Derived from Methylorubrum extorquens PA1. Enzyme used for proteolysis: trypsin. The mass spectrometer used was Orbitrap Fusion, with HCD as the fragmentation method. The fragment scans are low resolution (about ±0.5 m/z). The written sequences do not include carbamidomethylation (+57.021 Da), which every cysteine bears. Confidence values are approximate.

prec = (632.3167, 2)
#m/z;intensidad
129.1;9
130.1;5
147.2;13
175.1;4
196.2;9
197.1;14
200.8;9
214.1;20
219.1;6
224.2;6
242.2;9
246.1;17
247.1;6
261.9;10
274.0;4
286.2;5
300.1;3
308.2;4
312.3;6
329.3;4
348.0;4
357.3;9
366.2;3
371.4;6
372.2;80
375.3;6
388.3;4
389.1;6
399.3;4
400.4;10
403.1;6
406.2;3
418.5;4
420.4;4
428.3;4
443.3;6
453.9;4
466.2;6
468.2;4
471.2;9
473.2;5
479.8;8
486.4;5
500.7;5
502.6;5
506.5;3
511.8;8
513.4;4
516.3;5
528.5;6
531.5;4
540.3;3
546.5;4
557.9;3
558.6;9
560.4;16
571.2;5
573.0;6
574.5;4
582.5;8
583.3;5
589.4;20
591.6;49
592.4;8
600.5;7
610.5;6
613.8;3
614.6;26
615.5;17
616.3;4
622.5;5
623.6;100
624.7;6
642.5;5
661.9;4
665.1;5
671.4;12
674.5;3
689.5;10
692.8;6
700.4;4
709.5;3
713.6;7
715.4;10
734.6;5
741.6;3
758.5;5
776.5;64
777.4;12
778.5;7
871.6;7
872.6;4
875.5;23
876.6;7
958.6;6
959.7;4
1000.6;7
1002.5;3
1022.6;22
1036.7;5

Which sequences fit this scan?
* QIM[+15.9949]VSEGQEVK | 0.99

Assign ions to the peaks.
ion	m/z
y_1-H2O	129.1
y_1	147.2
a_2	214.1
b_2-H2O	224.2
b_2	242.2
y_2	246.1
y_3-H2O	357.3
b_3-H2O	371.4
b_3-NH3	372.2
y_3	375.3
b_4-NH3	471.2
y_4-NH3	486.4
y_5	560.4
p-H2O²⁺	623.6
y_6-H2O	671.4
y_6	689.5
y_7-H2O	758.5
y_7	776.5
y_7 iso1	777.4
y_8	875.5
y_8 iso1	876.6
b_9-H2O	1000.6
y_9	1022.6

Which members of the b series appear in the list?
b2.